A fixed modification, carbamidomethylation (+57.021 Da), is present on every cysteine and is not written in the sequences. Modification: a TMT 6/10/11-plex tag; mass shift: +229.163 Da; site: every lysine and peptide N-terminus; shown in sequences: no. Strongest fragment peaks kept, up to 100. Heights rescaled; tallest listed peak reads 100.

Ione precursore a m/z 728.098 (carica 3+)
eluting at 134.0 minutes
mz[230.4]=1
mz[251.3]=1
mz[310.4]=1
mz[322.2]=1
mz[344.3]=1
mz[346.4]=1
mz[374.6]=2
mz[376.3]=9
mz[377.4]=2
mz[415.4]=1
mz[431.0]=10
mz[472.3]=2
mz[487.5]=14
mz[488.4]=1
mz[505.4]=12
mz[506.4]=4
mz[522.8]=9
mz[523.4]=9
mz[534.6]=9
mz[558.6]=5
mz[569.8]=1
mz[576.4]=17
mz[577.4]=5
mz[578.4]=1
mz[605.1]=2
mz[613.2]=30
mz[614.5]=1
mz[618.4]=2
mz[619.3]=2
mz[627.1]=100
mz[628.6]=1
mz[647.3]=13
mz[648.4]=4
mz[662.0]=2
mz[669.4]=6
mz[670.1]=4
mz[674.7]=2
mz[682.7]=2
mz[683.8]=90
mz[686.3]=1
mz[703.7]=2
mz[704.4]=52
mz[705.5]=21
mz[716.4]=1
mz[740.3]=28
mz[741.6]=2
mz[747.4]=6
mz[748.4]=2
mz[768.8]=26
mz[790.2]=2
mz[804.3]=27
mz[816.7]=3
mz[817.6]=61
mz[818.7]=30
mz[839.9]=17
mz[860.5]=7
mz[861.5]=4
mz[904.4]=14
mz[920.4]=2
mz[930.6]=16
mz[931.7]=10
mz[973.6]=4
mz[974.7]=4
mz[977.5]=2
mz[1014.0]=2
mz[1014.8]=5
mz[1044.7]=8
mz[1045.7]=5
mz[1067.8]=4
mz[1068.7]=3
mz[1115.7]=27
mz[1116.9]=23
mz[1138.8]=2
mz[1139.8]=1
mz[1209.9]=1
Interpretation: NAGFQLLAAHILGAAEK, secure, 99%
Modified residues: only the fixed ones
Molecular formula: C94[13C]8H166N24[15N]2O26
Theoretical neutral mass: 2181.2676 Da
Explained intensity: 86%
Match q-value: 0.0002
Protein: arginine--tRNA ligase (PAPYR_3916, A0ABQ8UKX4)
Protein positions: 98-114
Observed mass: 2181.272 Da
Fragment matches:
mz,ion
627.1,b10 2+
683.8,b11 2+
817.6,y6
704.4,y5
818.7,y6 isotope
740.3,b12 2+
804.3,b14 2+
1115.7,b9
768.8,b13 2+
1116.9,b9 isotope
705.5,y5 isotope
576.4,y3
839.9,b15 2+
930.6,y7
487.5,b7 2+
904.4,b16 2+
647.3,y4
505.4,y2
931.7,y7 isotope
431.0,b6 2+
376.3,y1
522.8,b8 2+
534.6,y8 2+
1044.7,b8
860.5,b6
747.4,b5
1045.7,b8 isotope
577.4,y3 isotope
648.4,y4 isotope
861.5,b6 isotope
1067.8,y8
506.4,y2 isotope
973.6,b7
1068.7,y8 isotope
748.4,b5 isotope
377.4,y1 isotope

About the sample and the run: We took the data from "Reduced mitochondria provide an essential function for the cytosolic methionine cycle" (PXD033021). The specimen is from Paratrimastix pyriformis. The enzyme used for digestion was trypsin. The measurements used Orbitrap Fusion as the mass spectrometer and CID for fragmentation. Expect fragment mass errors of up to 0.5 m/z.